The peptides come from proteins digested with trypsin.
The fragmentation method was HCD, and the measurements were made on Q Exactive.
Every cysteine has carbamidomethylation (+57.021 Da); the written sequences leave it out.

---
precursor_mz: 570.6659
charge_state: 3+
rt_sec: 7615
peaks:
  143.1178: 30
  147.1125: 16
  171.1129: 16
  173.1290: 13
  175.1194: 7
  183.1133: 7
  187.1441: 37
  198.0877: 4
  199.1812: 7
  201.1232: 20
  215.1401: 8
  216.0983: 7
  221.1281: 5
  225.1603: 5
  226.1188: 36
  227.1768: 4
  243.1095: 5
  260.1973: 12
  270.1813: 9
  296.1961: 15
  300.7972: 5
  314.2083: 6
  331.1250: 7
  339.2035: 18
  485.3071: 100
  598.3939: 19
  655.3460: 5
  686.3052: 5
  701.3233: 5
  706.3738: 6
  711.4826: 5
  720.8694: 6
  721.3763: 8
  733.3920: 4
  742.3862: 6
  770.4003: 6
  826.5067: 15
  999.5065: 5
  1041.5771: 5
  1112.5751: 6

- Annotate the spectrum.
  y1 147.1125; a2 173.1290; b2-18 183.1133; TI-28 internal 187.1441; SQ-18 internal 198.0877; IL-28 internal 199.1812; b2 201.1232; TI internal 215.1401; SQ internal 216.0983; PQ internal 226.1188; IL internal 227.1768; NGA internal 243.1095; y2 260.1973; b3-18 296.1961; b3 314.2083; SQD internal 331.1250; IPQ internal 339.2035; y4 485.3071; y5 598.3939; y6 711.4826; y7 826.5067; b10 999.5065; y9 1041.5771; b11 1112.5751

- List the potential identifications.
  VTILNGASQDLIPQLK [99%]

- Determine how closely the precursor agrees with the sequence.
  +2.1 ppm, based on a calculated m/z of 570.6647.

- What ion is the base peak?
  The peak at m/z 485.3071 is y4: the last 4 residues (PQLK), charge 1+.

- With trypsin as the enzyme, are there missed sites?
  None.